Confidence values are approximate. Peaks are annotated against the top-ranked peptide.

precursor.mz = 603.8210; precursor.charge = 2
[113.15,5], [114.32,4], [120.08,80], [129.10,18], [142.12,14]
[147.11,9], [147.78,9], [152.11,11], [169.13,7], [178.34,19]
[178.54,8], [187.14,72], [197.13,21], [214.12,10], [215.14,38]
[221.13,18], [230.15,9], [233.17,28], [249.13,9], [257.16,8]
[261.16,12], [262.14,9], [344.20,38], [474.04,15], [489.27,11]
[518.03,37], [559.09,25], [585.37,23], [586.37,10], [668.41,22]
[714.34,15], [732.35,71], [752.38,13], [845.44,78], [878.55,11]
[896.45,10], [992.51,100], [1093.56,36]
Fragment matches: immonium F 120.08, y1-H2O 129.10, y1 147.11, a2 187.14, b2-H2O 197.13, b2 215.14, int(TF-CO) 221.13, int(FL-CO) 233.17, int(TF) 249.13, int(FL) 261.16, y2 262.14, b3-H2O 344.20, y5 489.27, y7-H2O 714.34, y7 732.35, y8 845.44, y9 992.51, y10 1093.56
Proposed peptides:
  LTFLENGGLDK, probability 0.99
Modifications: none
Error: -1.5 ppm
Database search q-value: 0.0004
Measured neutral mass: 1205.627 Da
Stretches of unproven order: E5-N6, G7-L9

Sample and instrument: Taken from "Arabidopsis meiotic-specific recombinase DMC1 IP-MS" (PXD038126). Derived from Arabidopsis thaliana. Experimental condition: treatment: anti-FLAG immunoprecipitation. Proteolysis: trypsin. Acquired on Orbitrap Fusion Lumos with HCD.